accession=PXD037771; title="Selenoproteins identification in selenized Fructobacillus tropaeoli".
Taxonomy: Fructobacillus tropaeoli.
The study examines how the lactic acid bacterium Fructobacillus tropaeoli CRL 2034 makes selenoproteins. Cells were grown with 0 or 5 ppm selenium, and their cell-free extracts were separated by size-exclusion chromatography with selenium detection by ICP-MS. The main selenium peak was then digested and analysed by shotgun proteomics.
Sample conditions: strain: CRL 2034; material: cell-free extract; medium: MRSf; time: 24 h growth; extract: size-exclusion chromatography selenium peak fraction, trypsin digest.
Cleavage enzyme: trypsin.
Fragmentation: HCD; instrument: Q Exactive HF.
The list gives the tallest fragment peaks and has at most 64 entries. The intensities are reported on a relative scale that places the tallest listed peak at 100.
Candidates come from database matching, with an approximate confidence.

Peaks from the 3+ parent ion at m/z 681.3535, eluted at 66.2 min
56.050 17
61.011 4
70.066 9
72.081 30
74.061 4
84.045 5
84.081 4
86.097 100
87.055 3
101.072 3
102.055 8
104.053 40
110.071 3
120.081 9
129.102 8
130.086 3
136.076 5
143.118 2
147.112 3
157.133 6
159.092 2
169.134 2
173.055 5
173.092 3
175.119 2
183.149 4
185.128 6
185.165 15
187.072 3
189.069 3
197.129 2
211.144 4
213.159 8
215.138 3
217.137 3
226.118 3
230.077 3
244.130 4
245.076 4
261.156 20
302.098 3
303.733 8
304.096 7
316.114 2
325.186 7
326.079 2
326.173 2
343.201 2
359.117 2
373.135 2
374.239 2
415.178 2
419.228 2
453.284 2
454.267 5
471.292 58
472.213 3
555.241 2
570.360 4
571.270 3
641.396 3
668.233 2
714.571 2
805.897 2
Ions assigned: 147.112: y1+, 74.061: y1++, 261.156: y2+, 374.239: y3+, 471.292: y4+, 570.360: y5+, 641.396: y6+, 213.159: b2+, 571.270: b5+, 129.102: y1-H2O+, 130.086: y1-NH3+, 244.130: y2-NH3+, 453.284: y4-H2O+, 454.267: y4-NH3+, 185.165: a2+, 157.133: internal AL-CO, 169.134: internal VP-CO, 173.055: internal GD, 173.092: internal TA, 183.149: internal PL-CO, 185.128: internal AL, 189.069: internal MG, 197.129: internal VP, 211.144: internal PL, 215.138: internal LT, 230.077: internal ND, 245.076: internal DE, 302.098: internal GDE, 304.096: internal MGD, 316.114: internal DEA, 325.186: internal PLN, 359.117: internal NDE, 373.135: internal GDEA, 415.178: internal DEAV, 70.066: P immonium, 72.081: V immonium, 84.045: E-H2O immonium, 84.081: K-NH3 immonium, 86.097: L/I immonium, 87.055: N immonium, 102.055: E immonium, 104.053: M immonium
Best hit: IVNDELTALMGDEAVPLNK (0.90)
Formula: C88H148N22O31S; Error: -0.7 ppm; Matched intensity: 84%; Species: Fructobacillus tropaeoli